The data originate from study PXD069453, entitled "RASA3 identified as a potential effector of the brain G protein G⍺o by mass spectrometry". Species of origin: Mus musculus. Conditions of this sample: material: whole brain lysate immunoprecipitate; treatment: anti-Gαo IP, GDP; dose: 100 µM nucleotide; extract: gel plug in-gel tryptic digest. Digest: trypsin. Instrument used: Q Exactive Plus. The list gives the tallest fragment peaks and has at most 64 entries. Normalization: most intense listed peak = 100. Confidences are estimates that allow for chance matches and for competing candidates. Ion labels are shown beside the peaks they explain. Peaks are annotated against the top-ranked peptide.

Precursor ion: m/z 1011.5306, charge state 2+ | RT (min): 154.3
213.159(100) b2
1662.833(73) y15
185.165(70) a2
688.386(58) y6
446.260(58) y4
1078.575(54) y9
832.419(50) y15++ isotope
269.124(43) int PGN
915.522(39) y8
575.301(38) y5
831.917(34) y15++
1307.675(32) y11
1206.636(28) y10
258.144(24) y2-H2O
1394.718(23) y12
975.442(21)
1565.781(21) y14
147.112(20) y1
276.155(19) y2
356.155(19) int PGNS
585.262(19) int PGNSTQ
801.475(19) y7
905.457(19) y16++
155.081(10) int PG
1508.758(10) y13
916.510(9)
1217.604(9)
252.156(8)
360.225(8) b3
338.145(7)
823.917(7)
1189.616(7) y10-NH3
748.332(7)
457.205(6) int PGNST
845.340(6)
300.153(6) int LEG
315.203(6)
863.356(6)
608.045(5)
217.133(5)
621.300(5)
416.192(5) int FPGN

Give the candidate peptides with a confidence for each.
VLFPGNSTQYNILEGLEK, almost certain

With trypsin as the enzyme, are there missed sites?
The peptide contains none.

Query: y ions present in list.
y1, y2, y4, y5, y6, y7, y8, y9, y10, y11, y12, y13, y14, y15 and y16.